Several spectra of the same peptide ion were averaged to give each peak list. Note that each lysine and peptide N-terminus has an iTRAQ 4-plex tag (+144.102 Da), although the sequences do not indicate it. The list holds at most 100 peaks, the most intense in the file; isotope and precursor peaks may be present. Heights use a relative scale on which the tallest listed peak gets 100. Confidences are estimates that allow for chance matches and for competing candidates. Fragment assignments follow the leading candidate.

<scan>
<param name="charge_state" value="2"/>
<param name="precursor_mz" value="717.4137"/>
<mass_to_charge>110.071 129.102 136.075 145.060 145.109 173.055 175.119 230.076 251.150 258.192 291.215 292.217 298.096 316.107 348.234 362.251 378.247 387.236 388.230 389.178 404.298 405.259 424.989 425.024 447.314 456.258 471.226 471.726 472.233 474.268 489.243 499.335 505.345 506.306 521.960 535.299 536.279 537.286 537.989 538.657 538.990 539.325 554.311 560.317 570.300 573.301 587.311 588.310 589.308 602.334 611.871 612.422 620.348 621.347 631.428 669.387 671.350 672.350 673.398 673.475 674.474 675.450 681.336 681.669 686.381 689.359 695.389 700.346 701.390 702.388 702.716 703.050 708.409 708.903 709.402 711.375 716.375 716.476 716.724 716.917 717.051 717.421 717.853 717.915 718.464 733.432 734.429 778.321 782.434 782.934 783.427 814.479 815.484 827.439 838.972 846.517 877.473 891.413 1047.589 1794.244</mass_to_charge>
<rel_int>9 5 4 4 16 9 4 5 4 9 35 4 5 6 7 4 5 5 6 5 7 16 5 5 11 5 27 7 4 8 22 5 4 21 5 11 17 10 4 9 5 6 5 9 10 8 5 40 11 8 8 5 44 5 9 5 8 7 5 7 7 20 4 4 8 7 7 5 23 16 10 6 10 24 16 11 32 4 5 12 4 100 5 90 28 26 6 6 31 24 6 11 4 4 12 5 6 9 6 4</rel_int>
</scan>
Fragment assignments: 291.22 -> y1 +K; 405.26 -> y2 +N; 506.31 -> y3 +T; 620.35 -> y4 +N; 733.43 -> y5 +I; 846.52 -> y6 +I; 1047.59 -> y8 +SN; 258.19 -> b1 +I; 387.24 -> b2 +E; 474.27 -> b3 +S; 588.31 -> b4 +N; 701.39 -> b5 +I; 814.48 -> b6 +I; 388.23 -> y2-NH3; 602.33 -> y4-H2O; 456.26 -> b3-H2O; 570.30 -> b4-H2O; 560.32 -> a4; 673.40 -> a5; 708.41 -> prec-H2O²⁺; 708.90 -> prec-NH3²⁺; 717.42 -> prec²⁺; 145.11 -> whole tag; 292.22 -> y1+i; 589.31 -> b4+i; 621.35 -> y4+i; 702.39 -> b5+i; 709.40 -> prec-NH3²⁺+i; 717.92 -> prec²⁺+i; 734.43 -> y5+i; 815.48 -> b6+i
Peptide: IESNIINTNK - confident, 99%
PTMs: only the fixed ones
Molecular formula: C56[13C]6H108N16[15N]2O20
Monoisotopic mass: 1432.8129 Da
Residues whose order the peaks leave open: none

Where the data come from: The sample was sourced from Plasmodium falciparum. Fragmentation type: HCD.